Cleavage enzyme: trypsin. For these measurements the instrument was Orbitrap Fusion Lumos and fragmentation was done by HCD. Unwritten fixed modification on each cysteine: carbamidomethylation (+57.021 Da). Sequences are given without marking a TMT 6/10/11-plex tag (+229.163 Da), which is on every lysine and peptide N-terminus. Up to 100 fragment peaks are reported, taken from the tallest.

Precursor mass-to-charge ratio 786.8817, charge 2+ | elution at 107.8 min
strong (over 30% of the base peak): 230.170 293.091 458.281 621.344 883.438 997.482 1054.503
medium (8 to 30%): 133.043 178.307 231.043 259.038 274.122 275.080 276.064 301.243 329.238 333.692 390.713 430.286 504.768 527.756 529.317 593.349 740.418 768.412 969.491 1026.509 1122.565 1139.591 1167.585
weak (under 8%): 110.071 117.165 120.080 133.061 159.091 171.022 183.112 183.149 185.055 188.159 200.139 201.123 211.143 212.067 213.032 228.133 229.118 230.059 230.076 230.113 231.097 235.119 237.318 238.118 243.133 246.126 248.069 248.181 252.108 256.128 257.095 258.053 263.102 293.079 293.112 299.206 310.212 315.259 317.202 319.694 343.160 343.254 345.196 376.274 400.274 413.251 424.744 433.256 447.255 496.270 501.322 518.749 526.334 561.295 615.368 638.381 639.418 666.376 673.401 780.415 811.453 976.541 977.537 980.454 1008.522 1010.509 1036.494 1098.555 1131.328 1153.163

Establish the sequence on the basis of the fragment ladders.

With m/z 786.8817 and charge 2+, the precursor has a neutral mass of 1571.749 Da.

b ladder, starting at 1.007 for a proton, read from the N-terminus:
b1 329.238: +328.231 = V with the terminal +229.16
b2 458.281: +129.043 = E
b3 621.344: +163.063 = Y
b4 768.412: +147.068 = F
b5 883.438: +115.026 = D
b6 997.482: +114.044 = N
b7 1054.503: +57.021 = G
b8 1167.585: +113.082 = L/I
From the last b ion to the whole peptide (MH+, less water): 387.16 = a gap that this step does not resolve

Together the steps give VEYFDNGL[387.16 Da], with each open stretch written as its mass. L = Leu or Ile.

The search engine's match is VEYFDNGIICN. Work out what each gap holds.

387.16 = IC[+57.0215]N (calculated 387.158)
The whole peptide comes to 1571.749 Da, against 1571.749 measured.

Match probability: 99%
Fragment matches:
- immonium F, 120.08
- immonium C(cam), 133.04
- y(1), 133.06
- DN internal, 230.08
- tag ion, 230.17
- IC-CO internal, 246.13
- FD internal, 263.10
- IC internal, 274.12
- y(2)-H2O, 275.08
- y(2)-NH3, 276.06
- y(2), 293.09
- EY internal, 293.11
- a(1), 301.24
- b(1), 329.24
- a(2), 430.29
- b(2), 458.28
- a(3), 593.35
- b(3), 621.34
- a(4), 740.42
- b(4), 768.41
- b(5), 883.44
- a(6), 969.49
- b(6)-NH3, 980.45
- b(6), 997.48
- a(7), 1026.51
- b(7)-H2O, 1036.49
- b(7), 1054.50
- a(8), 1139.59
- b(8), 1167.59